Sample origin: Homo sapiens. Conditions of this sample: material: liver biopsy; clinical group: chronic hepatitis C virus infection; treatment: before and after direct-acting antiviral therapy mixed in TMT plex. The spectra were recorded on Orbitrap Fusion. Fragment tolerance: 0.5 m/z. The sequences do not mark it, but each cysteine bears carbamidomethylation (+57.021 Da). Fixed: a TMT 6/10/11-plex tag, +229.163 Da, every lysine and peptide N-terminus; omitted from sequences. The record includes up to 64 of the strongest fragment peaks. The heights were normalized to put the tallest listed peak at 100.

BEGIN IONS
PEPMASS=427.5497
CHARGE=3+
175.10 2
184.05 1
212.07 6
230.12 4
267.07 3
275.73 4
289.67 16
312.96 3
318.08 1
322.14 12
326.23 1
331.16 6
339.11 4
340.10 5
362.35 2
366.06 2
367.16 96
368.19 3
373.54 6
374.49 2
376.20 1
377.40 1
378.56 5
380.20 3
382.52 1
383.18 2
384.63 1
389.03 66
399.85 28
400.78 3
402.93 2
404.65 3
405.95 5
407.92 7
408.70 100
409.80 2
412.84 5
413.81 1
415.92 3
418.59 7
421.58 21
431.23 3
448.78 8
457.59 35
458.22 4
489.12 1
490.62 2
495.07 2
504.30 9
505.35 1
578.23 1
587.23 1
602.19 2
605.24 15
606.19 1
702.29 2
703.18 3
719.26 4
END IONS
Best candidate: HPNTLS(ph)FR
Probability: 98%
Modified residues: phosphorylation on S6
Molecular formula: C51[13C]4H87N15[15N]O17P
Calculated monoisotopic mass: 1279.6277 Da
Precursor neutral mass: 1279.627 Da
Interpreted peaks:
- 408.70: y7-H3PO4^2 or y6^2
- 367.16: b1
- 457.59: y7^2
- 421.58: parent-H2O^3
- 289.67: b3^2
- 605.24: y5-H3PO4
- 322.14: y2
- 504.30: y4-H3PO4
- 368.19: b1 13C
- 431.23: b6-H3PO4^2
- 703.18: y5
- 606.19: y5-H3PO4 13C
- 505.35: y4-H3PO4 13C